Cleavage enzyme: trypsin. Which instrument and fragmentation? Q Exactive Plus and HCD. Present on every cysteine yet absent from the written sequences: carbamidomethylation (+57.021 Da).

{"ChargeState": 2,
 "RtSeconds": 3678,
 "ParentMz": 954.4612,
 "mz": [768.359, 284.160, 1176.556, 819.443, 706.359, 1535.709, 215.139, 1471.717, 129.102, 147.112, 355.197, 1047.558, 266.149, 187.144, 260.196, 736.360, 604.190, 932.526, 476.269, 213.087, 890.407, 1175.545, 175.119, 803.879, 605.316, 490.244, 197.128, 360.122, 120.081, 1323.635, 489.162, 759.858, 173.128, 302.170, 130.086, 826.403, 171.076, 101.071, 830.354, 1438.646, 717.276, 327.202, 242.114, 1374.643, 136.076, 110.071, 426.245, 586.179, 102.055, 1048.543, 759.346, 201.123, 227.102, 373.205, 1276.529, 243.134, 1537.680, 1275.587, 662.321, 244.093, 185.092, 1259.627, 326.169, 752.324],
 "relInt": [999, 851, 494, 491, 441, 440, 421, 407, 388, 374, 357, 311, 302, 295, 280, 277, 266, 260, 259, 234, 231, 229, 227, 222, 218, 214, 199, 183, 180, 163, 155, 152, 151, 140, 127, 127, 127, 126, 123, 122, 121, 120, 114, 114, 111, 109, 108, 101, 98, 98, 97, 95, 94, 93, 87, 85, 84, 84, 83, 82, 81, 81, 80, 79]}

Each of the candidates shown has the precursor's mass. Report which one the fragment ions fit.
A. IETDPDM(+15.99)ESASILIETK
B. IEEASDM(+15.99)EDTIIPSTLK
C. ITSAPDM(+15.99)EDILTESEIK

Answer: C, ITSAPDM(+15.99)EDILTESEIK. Matches (b and y ions) = 2 for A, 3 for B and 17 for C.

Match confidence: near certain, 99%
Explained peaks: [(102.055, "immonium E"), (129.102, "y1-H2O"), (130.086, "y1-NH3"), (147.112, "y1"), (185.092, "int. PD-CO"), (187.144, "a2"), (197.128, "b2-H2O"), (213.087, "int. PD"), (215.139, "b2"), (243.134, "int. EI"), (260.196, "y2"), (284.160, "b3-H2O"), (302.170, "b3"), (355.197, "b4-H2O"), (360.122, "int. PDM(+15.99)"), (373.205, "b4"), (476.269, "y4"), (489.162, "int. PDM(+15.99)E"), (604.190, "int. PDM(+15.99)ED"), (605.316, "y5"), (662.321, "y11++"), (706.359, "y6"), (717.276, "int. PDM(+15.99)EDI"), (736.360, "y13-CH4SO++"), (768.359, "y13++"), (803.879, "y14++"), (819.443, "y7"), (932.526, "y8"), (1047.558, "y9"), (1259.627, "y11-CH4SO"), (1323.635, "y11"), (1438.646, "y12"), (1471.717, "y13-CH4SO"), (1535.709, "y13")]